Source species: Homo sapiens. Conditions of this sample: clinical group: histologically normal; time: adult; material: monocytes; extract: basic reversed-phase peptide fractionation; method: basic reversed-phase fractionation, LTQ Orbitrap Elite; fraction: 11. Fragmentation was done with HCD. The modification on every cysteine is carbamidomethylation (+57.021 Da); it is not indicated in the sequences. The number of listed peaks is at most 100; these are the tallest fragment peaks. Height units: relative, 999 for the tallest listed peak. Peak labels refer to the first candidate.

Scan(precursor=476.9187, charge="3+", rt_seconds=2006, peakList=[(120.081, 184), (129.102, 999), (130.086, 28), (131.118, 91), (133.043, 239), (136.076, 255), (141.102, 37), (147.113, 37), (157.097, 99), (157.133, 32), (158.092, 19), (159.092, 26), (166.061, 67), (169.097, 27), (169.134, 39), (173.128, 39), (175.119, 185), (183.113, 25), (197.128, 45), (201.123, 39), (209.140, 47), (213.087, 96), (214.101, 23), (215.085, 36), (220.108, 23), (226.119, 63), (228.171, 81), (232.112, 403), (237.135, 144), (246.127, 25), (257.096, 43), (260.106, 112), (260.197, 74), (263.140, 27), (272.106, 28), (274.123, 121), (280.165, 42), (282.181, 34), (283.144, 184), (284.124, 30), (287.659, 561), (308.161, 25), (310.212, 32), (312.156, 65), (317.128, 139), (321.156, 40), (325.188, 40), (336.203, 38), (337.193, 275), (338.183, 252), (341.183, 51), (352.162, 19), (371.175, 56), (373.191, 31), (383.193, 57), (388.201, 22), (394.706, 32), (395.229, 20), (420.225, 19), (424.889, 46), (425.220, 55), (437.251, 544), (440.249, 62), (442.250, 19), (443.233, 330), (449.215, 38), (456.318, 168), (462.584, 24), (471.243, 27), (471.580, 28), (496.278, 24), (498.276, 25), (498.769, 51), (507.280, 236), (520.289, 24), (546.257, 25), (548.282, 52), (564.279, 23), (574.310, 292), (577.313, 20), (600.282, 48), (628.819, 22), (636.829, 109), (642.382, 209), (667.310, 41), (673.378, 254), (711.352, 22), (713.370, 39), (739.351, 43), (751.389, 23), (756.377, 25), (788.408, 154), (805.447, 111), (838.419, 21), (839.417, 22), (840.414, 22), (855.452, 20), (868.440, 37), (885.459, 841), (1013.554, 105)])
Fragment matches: 175.119 [y1 +R] | 338.183 [y2 +Y] | 437.251 [y3 +V] | 574.310 [y4 +H] | 287.659 [y4(2+)] | 673.378 [y5 +V] | 337.193 [y5(2+)] | 788.408 [y6 +D] | 394.706 [y6(2+)] | 885.459 [y7 +P] | 443.233 [y7(2+)] | 1013.554 [y8 +K] | 507.280 [y8(2+)] | 636.829 [y10(2+) +CV] | 424.889 [y10(3+)] | 157.097 [b1 +[+43.0058]-L] | 317.128 [b2 +C] | 756.377 [b6] | 158.092 [y1-NH3] | 321.156 [y2-NH3] | 420.225 [y3-NH3] | 868.440 [y7-NH3] | 498.276 [y8-H2O(2+)] | 498.769 [y8-NH3(2+)] | 739.351 [b6-NH3] | 838.419 [b7-NH3] | 129.102 [a1] | 388.201 [a3] | 471.243 [precursor-NH3(3+)] | 209.140 [int(VH-CO)] | 213.087 [int(PD)] | 228.171 [int(VK)] | 232.112 [int(CV-CO)] | 237.135 [int(VH)] | 260.106 [int(CV)] | 263.140 [int(VY)] | 312.156 [int(PDV)] | 336.203 [int(VHV)] | 341.183 [int(KPD)] | 352.162 [int(DVH)] | 440.249 [int(VKPD)] | 449.215 [int(PDVH)] | 548.282 [int(PDVHV)] | 133.043 [C(cam) immonium] | 136.076 [Y immonium] | 425.220 [y10(3+) M+1] | 471.580 [precursor-NH3(3+) M+1] | 839.417 [b7-NH3 M+1] | 840.414 [b7-NH3 M+2]
Proposed sequence: [+43.0058]-LCVKPDVHVYR, probability 99%
Mods: carbamylation on the N-terminus | Calculated monoisotopic mass: 1427.7344 Da | Backbone bonds with an ion: 10 of 10 | Protein match: Adaptin ear-binding coat-associated protein 2 (NECAP2, Q9NVZ3) | Position in protein: 10-20 | Protein's organism: Homo sapiens